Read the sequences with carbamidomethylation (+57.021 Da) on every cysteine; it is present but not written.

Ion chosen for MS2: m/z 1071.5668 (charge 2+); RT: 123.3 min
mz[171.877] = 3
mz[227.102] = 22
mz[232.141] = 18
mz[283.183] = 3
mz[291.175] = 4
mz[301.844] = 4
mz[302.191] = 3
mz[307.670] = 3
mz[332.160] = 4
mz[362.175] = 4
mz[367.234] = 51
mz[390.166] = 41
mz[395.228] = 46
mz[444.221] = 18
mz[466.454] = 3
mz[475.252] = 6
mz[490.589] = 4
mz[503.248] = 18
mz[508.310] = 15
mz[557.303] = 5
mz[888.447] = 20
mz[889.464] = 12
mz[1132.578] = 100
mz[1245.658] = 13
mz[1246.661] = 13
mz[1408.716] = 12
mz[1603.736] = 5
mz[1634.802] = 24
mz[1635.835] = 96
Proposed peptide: [Gln->pyro-Glu]-QLGLLPEYLPFPYALPDGR (high)
Modifications: cyclisation to pyroglutamate on the N-terminus; Elemental formula: C104H152N22O27; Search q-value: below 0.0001
What each peak is:
ion	m/z
internal PE	227.102
y(2)	232.141
internal PYA	332.160
a(4)	367.234
internal PEY	390.166
b(4)	395.228
y(4)	444.221
internal LPEY	503.248
b(5)	508.310
y(5)	557.303
y(8)	888.447
y(10)	1132.578
y(11)	1245.658
y(11) M+1	1246.661
y(12)	1408.716
y(14)	1634.802

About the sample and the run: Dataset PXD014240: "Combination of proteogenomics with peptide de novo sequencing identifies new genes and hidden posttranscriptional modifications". Species: Sordaria macrospora. Sample conditions: strain: R19027 (wild type); genotype: wild type; genome: PRJNA391581; material: mycelium; time: 7 days; medium: BMM liquid medium; method: trypsin digestion, pH 8. Enzymatic digestion was performed using trypsin.